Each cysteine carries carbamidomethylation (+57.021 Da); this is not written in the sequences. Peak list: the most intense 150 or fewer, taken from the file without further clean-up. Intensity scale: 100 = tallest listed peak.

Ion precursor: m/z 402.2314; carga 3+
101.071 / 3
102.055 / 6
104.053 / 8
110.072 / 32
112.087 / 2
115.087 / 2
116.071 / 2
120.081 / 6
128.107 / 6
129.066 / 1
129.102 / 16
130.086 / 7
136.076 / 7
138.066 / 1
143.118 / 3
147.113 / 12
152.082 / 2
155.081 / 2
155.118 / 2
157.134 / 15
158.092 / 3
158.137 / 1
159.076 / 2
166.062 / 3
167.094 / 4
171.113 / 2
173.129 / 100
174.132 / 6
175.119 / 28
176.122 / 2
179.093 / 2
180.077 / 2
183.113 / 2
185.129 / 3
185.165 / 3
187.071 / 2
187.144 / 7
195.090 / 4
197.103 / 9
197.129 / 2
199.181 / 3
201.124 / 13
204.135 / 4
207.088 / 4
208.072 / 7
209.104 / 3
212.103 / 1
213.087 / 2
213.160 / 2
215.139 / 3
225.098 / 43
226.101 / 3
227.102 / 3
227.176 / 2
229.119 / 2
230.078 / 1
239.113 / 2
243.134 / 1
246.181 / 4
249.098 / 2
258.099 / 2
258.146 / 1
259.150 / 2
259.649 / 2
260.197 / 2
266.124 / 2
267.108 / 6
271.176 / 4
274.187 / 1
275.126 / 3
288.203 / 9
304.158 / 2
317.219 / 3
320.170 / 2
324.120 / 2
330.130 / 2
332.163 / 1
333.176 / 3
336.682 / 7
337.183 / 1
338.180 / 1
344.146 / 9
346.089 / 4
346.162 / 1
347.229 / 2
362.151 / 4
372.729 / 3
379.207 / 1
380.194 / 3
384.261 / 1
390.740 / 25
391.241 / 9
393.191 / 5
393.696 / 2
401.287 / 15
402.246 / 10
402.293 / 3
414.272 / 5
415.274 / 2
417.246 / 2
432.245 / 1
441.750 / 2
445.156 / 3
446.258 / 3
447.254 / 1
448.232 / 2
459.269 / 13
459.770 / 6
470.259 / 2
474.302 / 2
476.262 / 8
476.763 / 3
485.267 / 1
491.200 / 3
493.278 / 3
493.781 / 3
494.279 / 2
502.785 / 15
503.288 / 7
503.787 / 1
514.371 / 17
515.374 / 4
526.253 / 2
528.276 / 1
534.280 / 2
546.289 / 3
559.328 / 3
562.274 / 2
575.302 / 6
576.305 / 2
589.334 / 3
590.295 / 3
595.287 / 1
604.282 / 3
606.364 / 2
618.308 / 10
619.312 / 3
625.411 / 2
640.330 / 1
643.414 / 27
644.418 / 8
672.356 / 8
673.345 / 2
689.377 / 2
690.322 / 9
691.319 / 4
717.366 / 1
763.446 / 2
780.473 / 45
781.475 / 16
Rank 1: SLSHHEILLR [99%]
Modifications: none; Calculated mass: 1203.6724 Da; Error: -0.0 ppm; Share of listed intensity explained: 58%; Cleavages seen: 8 of 9; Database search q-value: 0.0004; Protein: Serine--tRNA ligase, cytoplasmic (SES1, P07284); Position in protein: 151-160; Organism: Saccharomyces cerevisiae; Measured neutral mass: 1203.672 Da; Residues whose order the peaks leave open: none
Fragment ions: 173.129 is a2 | 780.473 is y6 | 225.098 is internal SH | 110.072 is imm H | 175.119 is y1 | 643.414 is y5 | 390.740 is y6 2+ | 514.371 is y4 | 781.475 is y6 iso1 | 502.785 is y8 2+ | 201.124 is b2 | 459.269 is y7 2+ | 391.241 is y6 2+ iso1 | 197.103 is internal SH-CO | 288.203 is y2 | 644.418 is y5 iso1 | 503.288 is y8 2+ iso1 | 102.055 is imm E | 174.132 is a2 iso1 | 267.108 is internal HE | 459.770 is y7 2+ iso1 | 271.176 is y2-NH3 | 207.088 is internal SH-H2O | 515.374 is y4 iso1 | 491.200 is internal SHHE | 215.139 is internal EI-CO | 559.328 is y9 2+ | 158.092 is y1-NH3 | 199.181 is internal IL-CO | 493.278 is internal HEIL | 275.126 is internal HH | 380.194 is internal HEI | 226.101 is internal SH iso1 | 183.113 is b2-H2O | 239.113 is internal HE-CO | 227.176 is internal IL | 763.446 is y6-NH3 | 112.087 is imm R-NH3 | 562.274 is b5 | 249.098 is internal HE-H2O | 534.280 is a5 | 176.122 is y1 iso1 | 320.170 is internal LSH-H2O | 494.279 is internal HEIL iso1 | 384.261 is y3-NH3 | 503.787 is y8 2+ iso2 | 346.162 is b6 2+ | 243.134 is internal EI | 338.180 is internal LSH

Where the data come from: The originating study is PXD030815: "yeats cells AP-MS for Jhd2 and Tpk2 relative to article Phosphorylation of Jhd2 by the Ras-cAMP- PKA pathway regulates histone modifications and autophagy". The sample is from Saccharomyces cerevisiae. The study asks how glucose availability, via the Ras-cAMP-PKA pathway, regulates histone H3K4 trimethylation through phosphorylation of the demethylase Jhd2 by the PKA subunit Tpk2. Affinity purification-mass spectrometry of tagged Jhd2 and Tpk2 from yeast was used to find interacting proteins and to map Jhd2 phosphorylation sites (S321, S340). Recorded for this sample: material: affinity-purified protein complexes from cell lysate; medium: YPD rich medium; time: grown to OD600 1.0; extract: anti-FLAG or IgG bead affinity purification, on-bead trypsin digest. Digestion was done with trypsin. The spectra come from Q Exactive HF, and fragmentation was by HCD.